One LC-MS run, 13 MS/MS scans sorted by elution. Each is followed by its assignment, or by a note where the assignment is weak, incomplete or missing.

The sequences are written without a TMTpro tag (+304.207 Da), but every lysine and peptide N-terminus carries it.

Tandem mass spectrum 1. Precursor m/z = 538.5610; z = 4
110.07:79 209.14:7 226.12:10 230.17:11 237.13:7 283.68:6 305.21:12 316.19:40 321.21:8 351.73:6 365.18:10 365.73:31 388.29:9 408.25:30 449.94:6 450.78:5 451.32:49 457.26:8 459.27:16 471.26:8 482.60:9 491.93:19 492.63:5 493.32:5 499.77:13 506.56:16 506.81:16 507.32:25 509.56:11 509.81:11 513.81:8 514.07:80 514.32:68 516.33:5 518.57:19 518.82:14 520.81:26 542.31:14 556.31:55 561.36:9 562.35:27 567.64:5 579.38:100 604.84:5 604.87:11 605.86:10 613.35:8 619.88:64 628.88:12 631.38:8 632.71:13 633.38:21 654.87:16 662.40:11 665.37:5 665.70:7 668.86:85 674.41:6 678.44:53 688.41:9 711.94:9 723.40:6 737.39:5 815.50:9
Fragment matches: 110.07 (imm(H)), 209.14 (int. HV-CO), 226.12 (int. PQ), 237.13 (int. HV), 305.21 (tag ion), 316.19 (b3-H3PO4^2), 365.18 (b3^2), 365.73 (b4-H3PO4^2), 408.25 (y4^2), 450.78 (b6-H3PO4^2), 451.32 (y1), 471.26 (b5^2), 491.93 (b10^3), 499.77 (b6^2), 507.32 (b7-H3PO4^2), 514.07 (precursor-H3PO4^4), 514.32 (precursor-H3PO4^4 iso1), 520.81 (y6^2), 556.31 (b7^2), 561.36 (y2-H2O), 562.35 (y2-NH3), 567.64 (b12^3), 579.38 (y2), 604.84 (b8^2), 605.86 (y8^2), 619.88 (b9-H3PO4^2), 631.38 (b3-H3PO4), 662.40 (y9^2), 668.86 (b9^2), 678.44 (y3), 688.41 (b10-H3PO4^2), 711.94 (y10^2), 737.39 (b10^2), 815.50 (y4)
Interpretation: RST[Phospho]VLGLPQHVQK
Confidence: moderate, 65%
Other candidates: RS[Phospho]TVLGLPQHVQK, very low, 35%
The site of the modification is ambiguous.

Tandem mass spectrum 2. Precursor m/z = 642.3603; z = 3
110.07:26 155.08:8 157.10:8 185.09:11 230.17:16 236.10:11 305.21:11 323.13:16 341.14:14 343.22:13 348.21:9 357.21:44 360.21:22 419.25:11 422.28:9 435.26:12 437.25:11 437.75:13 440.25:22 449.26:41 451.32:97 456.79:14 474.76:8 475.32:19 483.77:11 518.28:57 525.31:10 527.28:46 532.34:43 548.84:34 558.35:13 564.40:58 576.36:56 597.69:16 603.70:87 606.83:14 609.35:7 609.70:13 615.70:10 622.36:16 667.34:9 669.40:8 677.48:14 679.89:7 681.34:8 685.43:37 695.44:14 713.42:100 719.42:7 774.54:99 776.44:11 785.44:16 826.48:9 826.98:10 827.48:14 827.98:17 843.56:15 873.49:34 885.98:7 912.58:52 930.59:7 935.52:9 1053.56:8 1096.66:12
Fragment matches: 110.07 (imm(H)), 157.10 (int. PS-CO), 185.09 (int. PS), 305.21 (tag ion), 348.21 (b4-H2O^2), 357.21 (b4^2), 422.28 (y5-H3PO4^2), 440.25 (b6-H2O^2), 449.26 (b6^2), 451.32 (y1), 475.32 (b2), 483.77 (b7-H2O^2), 527.28 (b8-H3PO4^2), 558.35 (b3-H2O), 564.40 (y2), 576.36 (b3), 606.83 (y8^2), 609.70 (precursor-H3PO4^3), 677.48 (y3), 681.34 (b10^2), 685.43 (a4), 713.42 (b4), 774.54 (y4), 843.56 (y5-H3PO4), 930.59 (y6-H3PO4), 1053.56 (b8-H3PO4)
Interpretation: GLTHPSSS[Phospho]PLLK
Confidence: moderate, 80%
Other candidates: GLTHPSS[Phospho]SPLLK, very low, 10%; GLTHPS[Phospho]SSPLLK, very low, 10%
The site of the modification is ambiguous.

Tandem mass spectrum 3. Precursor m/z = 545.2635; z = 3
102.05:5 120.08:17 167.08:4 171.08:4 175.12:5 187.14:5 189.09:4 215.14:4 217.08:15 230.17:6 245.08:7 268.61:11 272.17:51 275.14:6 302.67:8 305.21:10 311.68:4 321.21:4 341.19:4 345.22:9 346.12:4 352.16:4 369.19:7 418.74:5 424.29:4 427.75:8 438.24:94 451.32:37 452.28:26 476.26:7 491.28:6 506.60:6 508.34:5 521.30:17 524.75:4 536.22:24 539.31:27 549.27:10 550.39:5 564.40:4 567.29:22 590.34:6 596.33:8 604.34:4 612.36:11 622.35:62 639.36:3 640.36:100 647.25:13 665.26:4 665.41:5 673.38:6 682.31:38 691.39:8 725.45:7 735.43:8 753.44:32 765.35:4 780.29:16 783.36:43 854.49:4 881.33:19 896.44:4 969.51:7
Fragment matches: 102.05 (imm(E)), 120.08 (imm(F)), 171.08 (int. ST-H2O), 175.12 (y1), 187.14 (int. TL-CO), 189.09 (int. ST), 215.14 (int. TL), 217.08 (int. TD), 245.08 (int. DE), 268.61 (y4^2), 272.17 (y2), 305.21 (tag ion), 341.19 (y3-H3PO4), 346.12 (int. TDE), 424.29 (a1), 438.24 (y4-H3PO4), 452.28 (b1), 521.30 (b2-H2O), 536.22 (y4), 539.31 (b2), 567.29 (y5-H3PO4), 612.36 (a3), 622.35 (b3-H2O), 640.36 (b3), 647.25 (y5-H2O), 665.26 (y5), 682.31 (y6-H3PO4), 725.45 (a4), 735.43 (b4-H2O), 753.44 (b4), 780.29 (y6), 783.36 (y7-H3PO4), 854.49 (b5), 881.33 (y7), 896.44 (y8-H3PO4), 969.51 (b6)
Interpretation: FSTLTDEPS[Phospho]PR
Confidence: very high, 99%
Other candidates: nothing close
Elemental formula: C62[13C]7H110N15[15N]2O26P | Calculated monoisotopic mass: 1632.7721 Da | Precursor mass error: -2.1 ppm | Matched intensity: 79%

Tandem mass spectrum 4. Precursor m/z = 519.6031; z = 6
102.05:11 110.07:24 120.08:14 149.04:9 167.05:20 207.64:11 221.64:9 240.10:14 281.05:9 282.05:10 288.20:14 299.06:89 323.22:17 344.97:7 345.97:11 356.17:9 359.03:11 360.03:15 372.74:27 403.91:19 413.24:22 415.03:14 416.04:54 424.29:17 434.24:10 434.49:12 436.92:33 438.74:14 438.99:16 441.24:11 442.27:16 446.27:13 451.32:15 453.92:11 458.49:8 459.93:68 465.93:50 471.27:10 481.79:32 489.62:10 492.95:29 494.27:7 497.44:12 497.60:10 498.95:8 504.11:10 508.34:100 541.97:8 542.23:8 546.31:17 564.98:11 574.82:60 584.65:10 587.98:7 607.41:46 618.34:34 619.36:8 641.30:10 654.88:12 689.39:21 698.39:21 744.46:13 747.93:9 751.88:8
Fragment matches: 102.05 (imm(E)), 110.07 (imm(H)), 120.08 (imm(F)), 356.17 (int. AFH), 372.74 (y4^2), 446.27 (y5^2), 451.32 (y1), 481.79 (y6^2), 508.34 (y2), 546.31 (y7^2), 574.82 (y8^2), 607.41 (y3), 618.34 (y9^2), 744.46 (y4)
Interpretation: DLRHTFSGVASVESSSGEAFHVGK
Confidence: high, 85%
Other candidates: nothing close
Elemental formula: C124[13C]14H216N34[15N]4O43 | Calculated monoisotopic mass: 3111.6235 Da | Precursor mass error: -15.6 ppm | Matched intensity: 33% | Peptide ends: one end was not made by the enzyme

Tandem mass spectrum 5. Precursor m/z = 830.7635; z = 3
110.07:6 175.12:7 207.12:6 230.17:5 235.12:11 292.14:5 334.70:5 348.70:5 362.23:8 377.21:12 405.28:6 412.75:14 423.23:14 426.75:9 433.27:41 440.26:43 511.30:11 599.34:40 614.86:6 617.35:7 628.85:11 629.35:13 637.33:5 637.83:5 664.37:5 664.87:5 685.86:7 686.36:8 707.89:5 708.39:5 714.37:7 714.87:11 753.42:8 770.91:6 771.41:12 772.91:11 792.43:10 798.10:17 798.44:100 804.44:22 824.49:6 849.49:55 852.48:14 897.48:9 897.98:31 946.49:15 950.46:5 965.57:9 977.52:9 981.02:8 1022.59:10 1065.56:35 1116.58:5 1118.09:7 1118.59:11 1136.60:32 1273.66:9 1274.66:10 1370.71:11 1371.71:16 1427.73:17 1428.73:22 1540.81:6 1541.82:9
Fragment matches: 110.07 (imm(H)), 175.12 (y1), 207.12 (int. PH-CO), 235.12 (int. PH), 292.14 (int. GPH), 362.23 (b1), 405.28 (a2), 423.23 (y4-NH3), 433.27 (b2), 440.26 (y4), 511.30 (y5), 599.34 (b4-H3PO4), 628.85 (b11-H3PO4^2), 629.35 (b11-H3PO4^2 iso1), 637.33 (y12^2), 637.83 (y12^2 iso1), 664.37 (b12-H3PO4^2), 664.87 (b12-H3PO4^2 iso1), 685.86 (y13^2), 686.36 (y13^2 iso1), 707.89 (b13-H3PO4^2), 708.39 (b13-H3PO4^2 iso1), 714.37 (y14^2), 714.87 (y14^2 iso1), 753.42 (b6-H3PO4), 770.91 (y15^2), 798.10 (precursor-H3PO4^3), 849.49 (y8), 852.48 (b7-H3PO4), 897.48 (y18^2), 950.46 (b7), 965.57 (b8-H3PO4), 1022.59 (b9-H3PO4), 1065.56 (y10), 1118.59 (y11-H2O), 1136.60 (y11), 1273.66 (y12), 1274.66 (y12 iso1), 1370.71 (y13), 1371.71 (y13 iso1), 1427.73 (y14), 1428.73 (y14 iso1), 1540.81 (y15), 1541.82 (y15 iso1)
Interpretation: GAPS[Phospho]PGVLGPHASEPQLAPPAR
Confidence: high, 95%
Other candidates: nothing close
Elemental formula: C101[13C]7H174N29[15N]2O34P | Calculated monoisotopic mass: 2489.2753 Da | Precursor mass error: -2.6 ppm | Matched intensity: 67%

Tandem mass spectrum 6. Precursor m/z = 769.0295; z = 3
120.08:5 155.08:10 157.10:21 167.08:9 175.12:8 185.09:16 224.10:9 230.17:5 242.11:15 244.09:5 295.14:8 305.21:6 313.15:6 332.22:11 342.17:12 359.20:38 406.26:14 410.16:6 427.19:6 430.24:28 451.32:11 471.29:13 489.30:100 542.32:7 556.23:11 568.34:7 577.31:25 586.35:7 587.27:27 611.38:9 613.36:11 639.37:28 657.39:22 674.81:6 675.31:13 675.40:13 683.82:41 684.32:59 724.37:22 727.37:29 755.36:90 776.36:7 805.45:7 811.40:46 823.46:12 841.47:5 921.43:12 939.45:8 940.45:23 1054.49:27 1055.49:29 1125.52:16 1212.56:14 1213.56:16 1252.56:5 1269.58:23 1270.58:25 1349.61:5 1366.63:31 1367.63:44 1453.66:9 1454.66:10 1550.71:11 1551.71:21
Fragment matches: 120.08 (imm(F)), 155.08 (int. PG), 157.10 (int. PS-CO), 167.08 (int. PS-H2O), 175.12 (y1), 185.09 (int. PS), 224.10 (int. SPG-H2O), 242.11 (int. SPG), 244.09 (int. NE), 305.21 (tag ion), 313.15 (int. PGSA), 342.17 (y3-NH3), 359.20 (y3), 406.26 (b1), 427.19 (int. PGSAN), 430.24 (y4), 489.30 (b2-H3PO4), 556.23 (int. PGSANE), 577.31 (y5), 586.35 (b3-H3PO4), 587.27 (b2), 657.39 (b4-H3PO4), 674.81 (y13-H2O^2), 683.82 (y13^2), 684.32 (b3), 724.37 (y6), 727.37 (a4), 755.36 (b4), 811.40 (y7), 841.47 (b6-H3PO4), 921.43 (b6-H2O), 939.45 (b6), 940.45 (y8), 1054.49 (y9), 1055.49 (y9 iso1), 1125.52 (y10), 1212.56 (y11), 1213.56 (y11 iso1), 1252.56 (y12-NH3), 1269.58 (y12), 1270.58 (y12 iso1), 1349.61 (y13-NH3), 1366.63 (y13), 1367.63 (y13 iso1), 1453.66 (y14), 1454.66 (y14 iso1), 1550.71 (y15)
Interpretation: TT[Phospho]PAPSPGSANESFFAPSR
Confidence: very high, 98%
Other candidates: nothing close
Elemental formula: C92[13C]7H151N24[15N]2O35P | Calculated monoisotopic mass: 2304.0748 Da | Precursor mass error: -3.5 ppm | Matched intensity: 84%

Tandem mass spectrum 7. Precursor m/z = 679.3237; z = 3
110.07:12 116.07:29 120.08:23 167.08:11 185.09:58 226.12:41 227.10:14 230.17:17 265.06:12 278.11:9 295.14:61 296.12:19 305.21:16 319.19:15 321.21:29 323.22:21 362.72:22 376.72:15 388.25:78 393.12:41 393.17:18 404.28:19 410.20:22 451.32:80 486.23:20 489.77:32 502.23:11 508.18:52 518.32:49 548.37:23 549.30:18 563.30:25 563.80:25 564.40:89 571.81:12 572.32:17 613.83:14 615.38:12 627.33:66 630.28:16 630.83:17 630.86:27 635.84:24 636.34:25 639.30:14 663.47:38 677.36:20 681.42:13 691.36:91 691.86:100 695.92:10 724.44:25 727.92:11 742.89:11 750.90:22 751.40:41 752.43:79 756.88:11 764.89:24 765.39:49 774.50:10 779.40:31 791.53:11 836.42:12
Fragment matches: 110.07 (imm(H)), 116.07 (y1), 120.08 (imm(F)), 185.09 (y2-H3PO4), 265.06 (y2-H2O), 305.21 (tag ion), 376.72 (b4^2), 393.12 (y3-H2O), 404.28 (b1), 410.20 (y4-H3PO4), 489.77 (b6^2), 502.23 (int. PEFQ), 508.18 (y4), 518.32 (b2), 563.30 (b7^2), 563.80 (b7^2 iso1), 615.38 (b3), 627.33 (b8^2), 630.28 (int. PEFQQ), 691.36 (b9^2), 691.86 (b9^2 iso1), 724.44 (a4), 752.43 (b4), 764.89 (b10^2)
Interpretation: VNPHPEFQQFPQS[Phospho]P
Confidence: high, 95%
Other candidates: nothing close
Elemental formula: C84[13C]7H132N21[15N]2O28P | Calculated monoisotopic mass: 2034.9525 Da | Precursor mass error: -1.6 ppm | Matched intensity: 45%

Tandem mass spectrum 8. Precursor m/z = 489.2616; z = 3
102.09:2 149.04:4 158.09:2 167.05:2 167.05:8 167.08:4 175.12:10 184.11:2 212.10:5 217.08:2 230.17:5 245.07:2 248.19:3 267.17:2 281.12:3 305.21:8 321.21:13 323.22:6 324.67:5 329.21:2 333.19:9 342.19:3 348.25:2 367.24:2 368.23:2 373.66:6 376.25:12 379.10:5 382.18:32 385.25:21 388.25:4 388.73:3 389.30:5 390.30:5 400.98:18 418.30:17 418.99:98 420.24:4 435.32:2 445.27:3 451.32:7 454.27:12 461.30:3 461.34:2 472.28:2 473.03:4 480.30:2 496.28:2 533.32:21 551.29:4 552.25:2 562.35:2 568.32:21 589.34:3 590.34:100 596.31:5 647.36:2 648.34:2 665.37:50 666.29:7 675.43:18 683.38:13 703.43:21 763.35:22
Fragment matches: 158.09 (y1-NH3), 175.12 (y1), 184.11 (int. PN-CO), 212.10 (int. PN), 305.21 (tag ion), 333.19 (y6-H3PO4^2), 367.24 (y3-H2O), 368.23 (y3-NH3), 373.66 (y6-NH3^2), 379.10 (int. PNS[Phospho]), 382.18 (y6^2), 385.25 (y3), 390.30 (a1), 418.30 (b1), 454.27 (y4-H3PO4), 533.32 (b2), 552.25 (y4), 562.35 (a3), 568.32 (y5-H3PO4), 590.34 (b3), 665.37 (y6-H3PO4), 666.29 (y5), 675.43 (a4), 703.43 (b4), 763.35 (y6)
Interpretation: LDGLPNS[Phospho]PIR
Confidence: very high, 98%
Other candidates: nothing close
Elemental formula: C55[13C]7H106N15[15N]2O21P | Calculated monoisotopic mass: 1464.7662 Da | Precursor mass error: -2.2 ppm | Matched intensity: 60%

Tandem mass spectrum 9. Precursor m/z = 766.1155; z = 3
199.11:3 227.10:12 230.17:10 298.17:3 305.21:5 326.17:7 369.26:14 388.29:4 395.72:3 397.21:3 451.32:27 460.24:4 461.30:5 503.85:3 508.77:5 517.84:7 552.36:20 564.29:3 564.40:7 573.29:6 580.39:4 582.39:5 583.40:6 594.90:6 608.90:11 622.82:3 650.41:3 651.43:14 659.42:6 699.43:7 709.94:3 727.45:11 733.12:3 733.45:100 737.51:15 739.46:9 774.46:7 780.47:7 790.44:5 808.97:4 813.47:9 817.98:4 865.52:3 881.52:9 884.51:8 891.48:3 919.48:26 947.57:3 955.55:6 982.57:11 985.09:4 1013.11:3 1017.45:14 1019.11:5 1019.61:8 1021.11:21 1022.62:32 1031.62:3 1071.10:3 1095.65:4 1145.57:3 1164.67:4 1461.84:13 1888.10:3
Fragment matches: 298.17 (int. PSI), 305.21 (tag ion), 369.26 (b1^2), 451.32 (y1), 461.30 (b3^2), 517.84 (b4^2), 564.40 (y2), 608.90 (b6-H3PO4^2), 622.82 (y8-H2O^2), 651.43 (y3), 659.42 (b7-H3PO4^2), 709.94 (b8-H3PO4^2), 733.45 (precursor-H3PO4^3), 737.51 (b1), 774.46 (b9-H3PO4^2), 780.47 (y4), 817.98 (b10-H3PO4^2), 881.52 (y5), 982.57 (y6), 1095.65 (y7), 1164.67 (y8-H3PO4), 1461.84 (y11-H3PO4)
Interpretation: KPSIS[Phospho]ITTESLK
Confidence: very high, 99%
Other candidates: nothing close
Elemental formula: C81[13C]21H178N17[15N]6O32P | Calculated monoisotopic mass: 2295.3273 Da | Precursor mass error: -1.1 ppm | Matched intensity: 48%

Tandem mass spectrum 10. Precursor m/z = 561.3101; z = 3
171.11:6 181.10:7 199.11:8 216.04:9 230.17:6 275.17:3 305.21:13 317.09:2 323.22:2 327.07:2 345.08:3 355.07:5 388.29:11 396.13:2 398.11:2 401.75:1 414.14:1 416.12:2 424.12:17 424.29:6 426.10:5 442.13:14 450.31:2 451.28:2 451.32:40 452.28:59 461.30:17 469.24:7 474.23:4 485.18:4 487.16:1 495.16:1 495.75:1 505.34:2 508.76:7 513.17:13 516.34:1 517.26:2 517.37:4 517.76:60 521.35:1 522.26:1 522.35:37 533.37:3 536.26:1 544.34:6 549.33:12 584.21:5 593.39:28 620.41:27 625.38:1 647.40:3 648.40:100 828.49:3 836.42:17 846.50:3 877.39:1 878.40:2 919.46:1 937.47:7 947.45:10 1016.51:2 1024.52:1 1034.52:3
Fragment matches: 171.11 (int. PT-CO), 181.10 (int. PT-H2O), 199.11 (int. PT), 216.04 (imm(Y(ph))), 305.21 (tag ion), 317.09 (int. TY[Phospho]-CO), 327.07 (int. TY[Phospho]-H2O), 345.08 (int. TY[Phospho]), 398.11 (int. TY[Phospho]A-H2O), 416.12 (int. TY[Phospho]A), 424.12 (int. PTY[Phospho]-H2O), 424.29 (a1), 442.13 (int. PTY[Phospho]), 451.32 (y1), 452.28 (b1), 469.24 (y5^2), 487.16 (int. TY[Phospho]AA), 508.76 (y6-H2O^2), 513.17 (int. PTY[Phospho]A), 517.76 (y6^2), 522.35 (y2), 549.33 (b2), 584.21 (int. PTY[Phospho]AA), 593.39 (y3), 620.41 (a3), 648.40 (b3), 828.49 (b5-H2O), 836.42 (y4), 846.50 (b5), 919.46 (y5-H2O), 937.47 (y5), 1016.51 (y6-H2O), 1034.52 (y6)
Interpretation: FPVPTY[Phospho]AAK
Confidence: very high, 99%
Other candidates: nothing close
Elemental formula: C65[13C]14H123N12[15N]4O21P | Calculated monoisotopic mass: 1680.9137 Da | Precursor mass error: -3.1 ppm | Matched intensity: 83%

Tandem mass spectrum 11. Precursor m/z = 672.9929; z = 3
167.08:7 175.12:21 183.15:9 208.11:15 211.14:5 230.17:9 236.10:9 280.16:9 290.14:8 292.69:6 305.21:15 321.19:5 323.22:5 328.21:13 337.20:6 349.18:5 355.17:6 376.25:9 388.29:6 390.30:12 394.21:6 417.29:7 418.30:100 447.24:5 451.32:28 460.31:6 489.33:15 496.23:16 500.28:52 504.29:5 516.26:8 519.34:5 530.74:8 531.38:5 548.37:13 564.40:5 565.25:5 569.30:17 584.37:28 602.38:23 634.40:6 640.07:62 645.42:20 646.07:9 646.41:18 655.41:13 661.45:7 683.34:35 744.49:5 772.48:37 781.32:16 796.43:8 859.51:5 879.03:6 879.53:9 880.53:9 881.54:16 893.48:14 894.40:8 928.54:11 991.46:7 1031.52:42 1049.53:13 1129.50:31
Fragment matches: 175.12 (y1), 183.15 (int. PL-CO), 211.14 (int. PL), 290.14 (y2), 305.21 (tag ion), 390.30 (a1), 418.30 (b1), 447.24 (y8-H3PO4^2), 496.23 (y8^2), 500.28 (y4), 530.74 (y9-H3PO4^2), 569.30 (y5-H3PO4), 584.37 (b3-H2O), 602.38 (b3), 655.41 (b4-H2O), 683.34 (y6-H3PO4), 744.49 (a5), 772.48 (b5), 781.32 (y6), 796.43 (y7-H3PO4), 859.51 (b6), 893.48 (y8-H3PO4), 894.40 (y7), 928.54 (b7-H3PO4), 991.46 (y8)
Interpretation: IPSAVSS[Phospho]PLNS[Phospho]PLDR
Confidence: very high, 99%
Other candidates: nothing close
Elemental formula: C75[13C]7H140N20[15N]2O32P2 | Calculated monoisotopic mass: 2015.9655 Da | Precursor mass error: -4.3 ppm | Matched intensity: 51%

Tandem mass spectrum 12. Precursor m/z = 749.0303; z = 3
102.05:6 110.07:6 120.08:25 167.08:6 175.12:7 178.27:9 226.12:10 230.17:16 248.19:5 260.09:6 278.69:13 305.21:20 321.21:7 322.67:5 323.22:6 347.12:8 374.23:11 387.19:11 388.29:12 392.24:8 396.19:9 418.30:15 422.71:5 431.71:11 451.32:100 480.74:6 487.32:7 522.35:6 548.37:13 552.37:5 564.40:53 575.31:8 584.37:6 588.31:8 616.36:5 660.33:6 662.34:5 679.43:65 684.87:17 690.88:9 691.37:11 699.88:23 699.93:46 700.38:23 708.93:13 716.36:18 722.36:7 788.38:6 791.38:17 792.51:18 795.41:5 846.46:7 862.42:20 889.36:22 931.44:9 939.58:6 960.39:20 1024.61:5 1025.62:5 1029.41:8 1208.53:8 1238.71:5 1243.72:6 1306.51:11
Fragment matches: 102.05 (imm(E)), 120.08 (imm(F)), 260.09 (int. SGD), 305.21 (tag ion), 347.12 (int. SSGD), 392.24 (b1), 451.32 (y1), 564.40 (y2), 575.31 (b3-H3PO4), 662.34 (b4-H3PO4), 679.43 (y3), 791.38 (b5-H3PO4), 792.51 (y4), 862.42 (b6-H3PO4), 889.36 (b5), 939.58 (y5), 960.39 (b6), 1029.41 (b7-H2O), 1208.53 (b10-H3PO4), 1306.51 (b10)
Interpretation: SNS[Phospho]SEASSGDFLDLK
Confidence: moderate, 75%
Other candidates: SNSS[Phospho]EASSGDFLDLK, very low, 15%; S[Phospho]NSSEASSGDFLDLK, very low, 5%
The site of the modification is ambiguous.

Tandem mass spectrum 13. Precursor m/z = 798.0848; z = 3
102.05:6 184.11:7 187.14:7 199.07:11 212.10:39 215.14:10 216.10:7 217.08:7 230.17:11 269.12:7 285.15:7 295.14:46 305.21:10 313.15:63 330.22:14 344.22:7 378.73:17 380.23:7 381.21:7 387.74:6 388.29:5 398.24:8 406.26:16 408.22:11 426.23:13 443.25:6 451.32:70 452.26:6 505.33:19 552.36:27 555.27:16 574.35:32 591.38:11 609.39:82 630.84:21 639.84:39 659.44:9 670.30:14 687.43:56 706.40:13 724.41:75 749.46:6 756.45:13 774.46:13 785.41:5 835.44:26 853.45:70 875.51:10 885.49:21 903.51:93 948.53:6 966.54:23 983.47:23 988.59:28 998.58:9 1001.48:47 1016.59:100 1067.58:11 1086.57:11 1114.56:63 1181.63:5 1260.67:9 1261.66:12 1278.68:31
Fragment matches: 102.05 (imm(E)), 184.11 (int. PN-CO), 187.14 (int. TL-CO), 199.07 (int. SE-H2O), 212.10 (int. PN), 215.14 (int. TL), 216.10 (int. NT), 217.08 (int. SE), 295.14 (int. PNT-H2O), 305.21 (tag ion), 313.15 (int. PNT), 406.26 (b1), 426.23 (int. IPNT), 451.32 (y1), 505.33 (b2), 552.36 (y2), 555.27 (int. PNTLE), 574.35 (b3-H3PO4), 591.38 (y3-H2O), 609.39 (y3), 630.84 (y9-H2O^2), 639.84 (y9^2), 670.30 (int. PNTLED), 687.43 (b4-H3PO4), 706.40 (y4-H2O), 724.41 (y4), 774.46 (b5-H3PO4), 785.41 (b4), 835.44 (y5-H2O), 853.45 (y5), 903.51 (b6-H3PO4), 948.53 (y6-H2O), 966.54 (y6), 983.47 (b6-H2O), 1001.48 (b6), 1016.59 (b7-H3PO4), 1067.58 (y7), 1086.57 (a7), 1114.56 (b7), 1181.63 (y8), 1260.67 (y9-H2O), 1261.66 (y9-H2O iso1), 1278.68 (y9)
Interpretation: TVS[Phospho]ISEIPNTLEDGTK
Confidence: very high, 99%
Other candidates: nothing close
Elemental formula: C88[13C]14H173N20[15N]4O38P | Calculated monoisotopic mass: 2391.2431 Da | Precursor mass error: -4.4 ppm | Matched intensity: 85%

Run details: Sample details: fraction: 7. Proteins were digested with trypsin. The technique used to fragment the peptides was HCD.